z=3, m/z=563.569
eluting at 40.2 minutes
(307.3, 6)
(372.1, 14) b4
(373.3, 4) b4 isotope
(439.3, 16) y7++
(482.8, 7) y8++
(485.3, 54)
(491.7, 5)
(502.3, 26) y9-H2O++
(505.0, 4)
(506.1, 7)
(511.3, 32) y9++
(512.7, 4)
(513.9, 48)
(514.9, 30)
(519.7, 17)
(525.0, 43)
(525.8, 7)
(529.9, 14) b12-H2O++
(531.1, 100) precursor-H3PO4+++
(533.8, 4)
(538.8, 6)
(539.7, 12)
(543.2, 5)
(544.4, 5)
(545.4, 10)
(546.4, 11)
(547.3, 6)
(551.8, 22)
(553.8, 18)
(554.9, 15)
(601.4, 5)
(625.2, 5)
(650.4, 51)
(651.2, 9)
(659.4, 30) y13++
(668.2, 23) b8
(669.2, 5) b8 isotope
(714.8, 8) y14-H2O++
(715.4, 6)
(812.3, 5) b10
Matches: {"GGQEPAGAGSPS[Phospho]PPEDR": "85%", "GGQEPAGAGS[Phospho]PSPPEDR": "5%"}
The site of the modification is ambiguous.
Modified residues: phosphorylation on S12 | Elemental formula: C65H102N21O30P | Theoretical neutral mass: 1687.6839 Da | Source protein: Protocadherin 1 (Pcdh1, F7BJK1) | Protein positions: 1001-1017 | Protein's organism: Mus musculus | Order taken from the database: G1-E4, P5-A8, P11-R17

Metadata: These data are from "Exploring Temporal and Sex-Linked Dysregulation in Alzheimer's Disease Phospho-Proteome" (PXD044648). The sample material stems from Mus musculus. Recorded for this sample: material: hippocampus; time: 9 months of age; extract: TiO2-enriched phosphopeptides. Proteins were digested with trypsin. Measured on LTQ Orbitrap Elite (CID). Fragments were measured at unit resolution, so match them within 0.5 m/z.